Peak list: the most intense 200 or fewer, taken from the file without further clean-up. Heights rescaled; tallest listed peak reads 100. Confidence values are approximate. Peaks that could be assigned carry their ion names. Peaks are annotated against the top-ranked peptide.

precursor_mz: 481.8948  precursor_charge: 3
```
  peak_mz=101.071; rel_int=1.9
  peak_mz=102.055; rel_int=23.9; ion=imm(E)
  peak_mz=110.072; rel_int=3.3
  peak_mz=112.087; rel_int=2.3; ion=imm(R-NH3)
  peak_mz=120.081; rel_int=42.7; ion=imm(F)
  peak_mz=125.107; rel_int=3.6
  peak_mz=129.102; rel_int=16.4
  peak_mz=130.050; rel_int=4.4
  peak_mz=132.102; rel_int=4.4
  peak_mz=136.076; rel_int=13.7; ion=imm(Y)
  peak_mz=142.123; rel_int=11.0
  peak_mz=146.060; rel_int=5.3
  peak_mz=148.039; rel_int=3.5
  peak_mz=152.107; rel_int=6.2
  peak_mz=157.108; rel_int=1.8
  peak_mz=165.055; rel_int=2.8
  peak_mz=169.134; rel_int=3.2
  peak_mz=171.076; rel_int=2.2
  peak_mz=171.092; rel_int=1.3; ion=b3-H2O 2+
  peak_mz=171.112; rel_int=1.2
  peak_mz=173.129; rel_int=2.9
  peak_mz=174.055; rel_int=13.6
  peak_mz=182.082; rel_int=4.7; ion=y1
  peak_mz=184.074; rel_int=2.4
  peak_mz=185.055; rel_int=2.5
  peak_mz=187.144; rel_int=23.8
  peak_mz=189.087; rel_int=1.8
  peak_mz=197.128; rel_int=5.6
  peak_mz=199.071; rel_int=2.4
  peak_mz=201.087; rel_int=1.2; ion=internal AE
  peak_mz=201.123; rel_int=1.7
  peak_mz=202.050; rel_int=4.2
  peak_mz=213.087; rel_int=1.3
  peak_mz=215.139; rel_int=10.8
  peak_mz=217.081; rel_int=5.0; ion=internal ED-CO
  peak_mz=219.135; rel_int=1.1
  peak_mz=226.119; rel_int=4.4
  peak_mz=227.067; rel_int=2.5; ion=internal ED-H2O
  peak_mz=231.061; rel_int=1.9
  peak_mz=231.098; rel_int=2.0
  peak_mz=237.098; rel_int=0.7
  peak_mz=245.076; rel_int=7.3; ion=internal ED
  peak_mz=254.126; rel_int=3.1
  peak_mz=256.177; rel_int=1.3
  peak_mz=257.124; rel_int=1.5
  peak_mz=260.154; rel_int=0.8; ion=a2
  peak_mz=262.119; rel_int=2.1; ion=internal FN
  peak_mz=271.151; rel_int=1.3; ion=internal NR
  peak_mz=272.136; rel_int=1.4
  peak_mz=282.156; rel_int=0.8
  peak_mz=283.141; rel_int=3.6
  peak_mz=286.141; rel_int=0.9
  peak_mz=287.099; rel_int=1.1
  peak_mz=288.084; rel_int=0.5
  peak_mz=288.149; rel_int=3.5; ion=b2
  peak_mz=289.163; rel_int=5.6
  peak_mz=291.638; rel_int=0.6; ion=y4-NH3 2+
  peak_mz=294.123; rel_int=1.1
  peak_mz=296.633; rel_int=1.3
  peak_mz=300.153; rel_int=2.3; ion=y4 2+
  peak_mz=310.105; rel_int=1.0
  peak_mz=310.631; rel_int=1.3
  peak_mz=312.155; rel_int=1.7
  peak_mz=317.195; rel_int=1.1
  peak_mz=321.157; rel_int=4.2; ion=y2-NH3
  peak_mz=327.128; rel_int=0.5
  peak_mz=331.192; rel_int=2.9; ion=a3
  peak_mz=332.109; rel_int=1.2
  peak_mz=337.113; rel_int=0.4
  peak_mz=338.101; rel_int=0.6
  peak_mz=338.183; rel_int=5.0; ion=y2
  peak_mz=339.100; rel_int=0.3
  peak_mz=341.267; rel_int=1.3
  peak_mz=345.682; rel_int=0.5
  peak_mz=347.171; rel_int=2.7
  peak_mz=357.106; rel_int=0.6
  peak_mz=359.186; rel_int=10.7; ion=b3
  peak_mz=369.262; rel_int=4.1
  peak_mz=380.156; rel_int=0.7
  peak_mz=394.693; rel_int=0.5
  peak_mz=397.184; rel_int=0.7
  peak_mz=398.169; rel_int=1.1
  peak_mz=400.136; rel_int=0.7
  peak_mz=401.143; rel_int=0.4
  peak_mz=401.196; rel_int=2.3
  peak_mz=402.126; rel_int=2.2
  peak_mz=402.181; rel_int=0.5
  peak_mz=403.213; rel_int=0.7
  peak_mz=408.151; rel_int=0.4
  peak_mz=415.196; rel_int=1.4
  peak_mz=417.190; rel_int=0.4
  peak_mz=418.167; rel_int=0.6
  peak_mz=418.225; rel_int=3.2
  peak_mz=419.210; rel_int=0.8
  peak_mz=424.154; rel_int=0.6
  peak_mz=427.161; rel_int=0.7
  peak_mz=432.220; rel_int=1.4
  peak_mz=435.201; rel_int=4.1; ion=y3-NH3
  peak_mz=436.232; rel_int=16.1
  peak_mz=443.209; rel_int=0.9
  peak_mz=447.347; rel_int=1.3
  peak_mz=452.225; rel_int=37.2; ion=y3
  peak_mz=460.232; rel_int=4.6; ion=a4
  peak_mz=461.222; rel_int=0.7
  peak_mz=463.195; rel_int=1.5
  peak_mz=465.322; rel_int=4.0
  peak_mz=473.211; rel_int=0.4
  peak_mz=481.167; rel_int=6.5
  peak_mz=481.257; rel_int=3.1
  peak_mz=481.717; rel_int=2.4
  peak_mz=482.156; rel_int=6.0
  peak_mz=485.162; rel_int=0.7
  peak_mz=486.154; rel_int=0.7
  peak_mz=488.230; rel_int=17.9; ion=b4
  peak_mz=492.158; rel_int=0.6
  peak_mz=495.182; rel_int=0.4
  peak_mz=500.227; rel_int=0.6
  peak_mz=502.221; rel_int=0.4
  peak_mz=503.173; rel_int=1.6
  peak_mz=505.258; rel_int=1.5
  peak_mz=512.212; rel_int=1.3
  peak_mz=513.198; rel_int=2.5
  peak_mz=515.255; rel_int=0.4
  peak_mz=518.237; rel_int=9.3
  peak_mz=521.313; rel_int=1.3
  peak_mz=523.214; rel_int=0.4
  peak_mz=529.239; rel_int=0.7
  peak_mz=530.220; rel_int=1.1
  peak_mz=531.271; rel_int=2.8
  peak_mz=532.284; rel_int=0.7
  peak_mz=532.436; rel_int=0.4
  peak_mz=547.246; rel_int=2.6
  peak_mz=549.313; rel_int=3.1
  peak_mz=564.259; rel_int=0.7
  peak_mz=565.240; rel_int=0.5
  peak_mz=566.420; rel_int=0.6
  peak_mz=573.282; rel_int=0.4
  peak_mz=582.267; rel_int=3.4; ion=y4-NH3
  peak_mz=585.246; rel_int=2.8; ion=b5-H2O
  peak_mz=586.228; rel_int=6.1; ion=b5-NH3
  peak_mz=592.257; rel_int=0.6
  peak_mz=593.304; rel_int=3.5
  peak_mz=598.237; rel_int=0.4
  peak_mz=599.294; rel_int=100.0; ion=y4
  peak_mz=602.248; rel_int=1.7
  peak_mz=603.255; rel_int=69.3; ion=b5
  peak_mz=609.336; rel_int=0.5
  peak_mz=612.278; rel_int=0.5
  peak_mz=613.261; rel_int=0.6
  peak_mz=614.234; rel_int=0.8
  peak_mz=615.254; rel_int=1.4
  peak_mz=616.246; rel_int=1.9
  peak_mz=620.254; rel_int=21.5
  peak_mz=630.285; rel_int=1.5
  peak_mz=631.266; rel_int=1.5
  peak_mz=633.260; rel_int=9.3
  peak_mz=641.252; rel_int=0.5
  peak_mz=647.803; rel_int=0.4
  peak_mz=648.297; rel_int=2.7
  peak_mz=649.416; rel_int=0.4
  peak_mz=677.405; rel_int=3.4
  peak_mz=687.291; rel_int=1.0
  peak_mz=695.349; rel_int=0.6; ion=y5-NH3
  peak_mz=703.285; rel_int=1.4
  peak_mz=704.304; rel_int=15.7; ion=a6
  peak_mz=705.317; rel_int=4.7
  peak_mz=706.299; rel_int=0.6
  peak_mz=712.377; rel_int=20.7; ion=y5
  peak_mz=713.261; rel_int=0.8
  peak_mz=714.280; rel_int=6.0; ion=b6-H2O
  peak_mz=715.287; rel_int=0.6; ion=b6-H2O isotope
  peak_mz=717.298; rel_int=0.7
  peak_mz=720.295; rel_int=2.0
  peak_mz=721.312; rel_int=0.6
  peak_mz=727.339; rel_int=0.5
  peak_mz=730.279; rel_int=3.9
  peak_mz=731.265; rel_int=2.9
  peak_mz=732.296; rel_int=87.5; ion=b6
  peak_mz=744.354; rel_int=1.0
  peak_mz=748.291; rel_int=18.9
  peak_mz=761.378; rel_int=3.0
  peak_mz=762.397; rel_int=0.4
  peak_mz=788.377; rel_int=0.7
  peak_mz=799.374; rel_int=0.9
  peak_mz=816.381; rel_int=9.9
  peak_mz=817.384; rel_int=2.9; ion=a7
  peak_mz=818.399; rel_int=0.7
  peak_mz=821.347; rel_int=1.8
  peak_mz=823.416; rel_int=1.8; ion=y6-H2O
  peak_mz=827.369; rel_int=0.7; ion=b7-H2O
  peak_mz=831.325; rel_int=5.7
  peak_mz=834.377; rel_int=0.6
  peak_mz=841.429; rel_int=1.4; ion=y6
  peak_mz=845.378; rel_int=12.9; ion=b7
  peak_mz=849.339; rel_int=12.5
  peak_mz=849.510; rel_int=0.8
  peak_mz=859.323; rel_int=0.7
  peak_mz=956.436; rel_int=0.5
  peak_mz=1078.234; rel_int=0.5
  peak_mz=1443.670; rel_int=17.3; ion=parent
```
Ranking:
* RMAEDELFNRY (99%)
Calculated mass: 1442.6612 Da; Explained intensity: 57%; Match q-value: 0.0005; From protein: Nuclear pore complex protein Nup107 (NUP107, P57740); Species: Homo sapiens; Observed mass: 1442.663 Da; Stretches of unproven order: R1-M2

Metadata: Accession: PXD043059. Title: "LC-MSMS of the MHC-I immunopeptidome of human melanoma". Organism(s): Homo sapiens. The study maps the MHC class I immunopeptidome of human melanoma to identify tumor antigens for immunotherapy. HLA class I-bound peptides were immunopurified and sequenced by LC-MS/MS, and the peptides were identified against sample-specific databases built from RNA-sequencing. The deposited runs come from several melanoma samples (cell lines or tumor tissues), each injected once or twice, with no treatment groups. Sample conditions: extract: MHC class I immunoprecipitated peptides. Enzyme: none (no digestion step). Instrument | orbitrap.